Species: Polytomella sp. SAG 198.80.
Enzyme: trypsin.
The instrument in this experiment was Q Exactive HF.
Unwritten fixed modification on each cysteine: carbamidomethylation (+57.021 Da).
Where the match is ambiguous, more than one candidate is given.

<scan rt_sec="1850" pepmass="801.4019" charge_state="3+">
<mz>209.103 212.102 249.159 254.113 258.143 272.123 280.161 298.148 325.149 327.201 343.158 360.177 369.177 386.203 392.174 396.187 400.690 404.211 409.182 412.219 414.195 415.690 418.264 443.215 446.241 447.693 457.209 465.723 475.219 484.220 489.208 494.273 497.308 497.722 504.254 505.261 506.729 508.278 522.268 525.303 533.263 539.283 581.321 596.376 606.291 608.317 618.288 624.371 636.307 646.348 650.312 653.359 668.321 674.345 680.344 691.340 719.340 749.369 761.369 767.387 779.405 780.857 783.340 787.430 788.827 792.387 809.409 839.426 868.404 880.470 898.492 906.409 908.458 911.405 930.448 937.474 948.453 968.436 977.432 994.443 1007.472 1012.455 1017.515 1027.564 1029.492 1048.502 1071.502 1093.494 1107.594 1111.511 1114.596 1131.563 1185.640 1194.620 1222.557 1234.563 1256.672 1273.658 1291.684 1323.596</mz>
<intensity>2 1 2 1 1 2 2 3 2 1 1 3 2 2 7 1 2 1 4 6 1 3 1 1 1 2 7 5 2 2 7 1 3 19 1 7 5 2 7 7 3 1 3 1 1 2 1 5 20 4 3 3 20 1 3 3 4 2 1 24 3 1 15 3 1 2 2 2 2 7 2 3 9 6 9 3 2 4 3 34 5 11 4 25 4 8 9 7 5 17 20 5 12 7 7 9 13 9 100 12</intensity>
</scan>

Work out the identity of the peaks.
mz,ion
209.103,b2
254.113,AAE-H2O internal
258.143,y2-NH3
272.123,AAE internal
327.201,NIV internal
386.203,y3-H2O
392.174,b7++
404.211,y3
409.182,b4
412.219,PSLN internal
447.693,b8-NH3++
494.273,a5
497.722,b9-H2O++
504.254,b5-H2O
505.261,y4
506.729,b9++
522.268,b5
525.303,PSLNI internal
618.288,b6-H2O
624.371,PSLNIV internal
636.307,b6
646.348,y11++
650.312,y5-H2O
668.321,y5
719.340,b7-CH4SO
749.369,y6-H2O
767.387,y6
783.340,b7
809.409,b15-H2O++
880.470,y7
911.405,b8
948.453,b9-CH4SO
994.443,b9-H2O
1012.455,b9
1093.494,b10-H2O
1107.594,y9
1111.511,b10
1194.620,y10
1273.658,y11-H2O
1291.684,y11

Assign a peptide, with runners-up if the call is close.
HAAELNM[+15.9949]QTVPSLNIVYTEQK 99%

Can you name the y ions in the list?
y3, y4, y5, y6, y7, y9, y10 and y11.

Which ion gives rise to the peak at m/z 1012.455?
m/z 1012.455 is due to b9, that is, the first 9 residues (HAAELNMQT), charge 1+.

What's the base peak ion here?
The annotation at m/z 1291.684 is y11, which stands for the last 11 residues (PSLNIVYTEQK), charge 1+.